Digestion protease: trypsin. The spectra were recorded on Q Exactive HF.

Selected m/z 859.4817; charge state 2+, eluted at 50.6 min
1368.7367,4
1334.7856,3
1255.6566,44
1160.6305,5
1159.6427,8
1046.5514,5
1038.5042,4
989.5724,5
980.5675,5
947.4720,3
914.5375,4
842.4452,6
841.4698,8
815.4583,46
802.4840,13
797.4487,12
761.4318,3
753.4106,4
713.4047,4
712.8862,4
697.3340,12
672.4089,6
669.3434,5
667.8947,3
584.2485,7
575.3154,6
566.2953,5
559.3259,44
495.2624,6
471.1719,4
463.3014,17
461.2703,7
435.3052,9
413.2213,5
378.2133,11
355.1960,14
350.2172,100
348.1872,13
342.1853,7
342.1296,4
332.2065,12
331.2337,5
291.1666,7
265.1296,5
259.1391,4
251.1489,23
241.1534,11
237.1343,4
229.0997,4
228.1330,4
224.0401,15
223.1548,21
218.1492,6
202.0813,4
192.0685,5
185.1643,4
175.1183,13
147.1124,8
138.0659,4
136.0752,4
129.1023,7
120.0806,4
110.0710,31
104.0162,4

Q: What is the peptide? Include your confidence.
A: LVHLPEDELLPMLAK (secure)

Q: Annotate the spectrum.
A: immonium H = 110.0710 | y1-H2O = 129.1023 | y1 = 147.1124 | a2 = 185.1643 | y2 = 218.1492 | internal HL-CO = 223.1548 | internal PM = 229.0997 | internal VH = 237.1343 | internal HL = 251.1489 | y3 = 331.2337 | b3-H2O = 332.2065 | internal PED = 342.1296 | internal LPM = 342.1853 | b3 = 350.2172 | internal PMLA = 413.2213 | a4 = 435.3052 | b4 = 463.3014 | internal PEDE = 471.1719 | y5 = 559.3259 | y6 = 672.4089 | internal PEDELL = 697.3340 | y13(2+) = 753.4106 | y8 = 914.5375 | b9 = 1046.5514 | b10 = 1159.6427 | y11 = 1255.6566 | y12 = 1368.7367

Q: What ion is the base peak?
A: It is b3 at m/z 350.2172: the first 3 residues (LVH), charge 1+.

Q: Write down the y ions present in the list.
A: y1, y2, y3, y5, y6, y8, y11, y12 and y13.